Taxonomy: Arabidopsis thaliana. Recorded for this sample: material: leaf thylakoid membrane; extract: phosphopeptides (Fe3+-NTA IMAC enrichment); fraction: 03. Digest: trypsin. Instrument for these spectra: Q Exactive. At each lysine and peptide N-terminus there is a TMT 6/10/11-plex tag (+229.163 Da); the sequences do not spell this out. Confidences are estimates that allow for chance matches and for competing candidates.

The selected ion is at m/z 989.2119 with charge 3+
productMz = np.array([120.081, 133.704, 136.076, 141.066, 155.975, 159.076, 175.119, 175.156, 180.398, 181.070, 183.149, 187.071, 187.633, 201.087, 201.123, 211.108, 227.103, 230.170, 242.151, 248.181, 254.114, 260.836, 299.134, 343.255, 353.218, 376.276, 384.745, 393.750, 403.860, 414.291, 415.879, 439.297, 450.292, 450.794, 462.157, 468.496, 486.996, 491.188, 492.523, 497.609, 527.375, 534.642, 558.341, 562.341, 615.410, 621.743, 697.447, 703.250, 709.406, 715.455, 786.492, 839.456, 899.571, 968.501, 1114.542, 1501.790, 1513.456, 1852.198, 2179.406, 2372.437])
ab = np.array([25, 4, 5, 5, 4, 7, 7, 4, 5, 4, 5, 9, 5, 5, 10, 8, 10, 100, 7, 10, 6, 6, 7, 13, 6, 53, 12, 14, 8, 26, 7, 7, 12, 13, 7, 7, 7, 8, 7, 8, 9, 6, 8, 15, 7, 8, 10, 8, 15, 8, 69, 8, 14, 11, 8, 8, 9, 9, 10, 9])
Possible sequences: {"LAISTALSSAASAEGGAIVVEEFGEK": "90%"}
PTMs: only the fixed ones | Calculated monoisotopic mass: 2964.6061 Da | Error: +2.6 ppm | Explained intensity: 50% | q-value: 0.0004 | Neutral mass: 2964.614 Da
Interpreted peaks:
Imm-F 120.08
cleaved tag 230.17
internal-GAI 242.15
b_1 343.26
y_1 376.28
b_2 414.29
b_3 527.38
y_3 562.34
b_5-18 697.45
y_4 709.41
b_5 715.46
b_6 786.49
b_7 899.57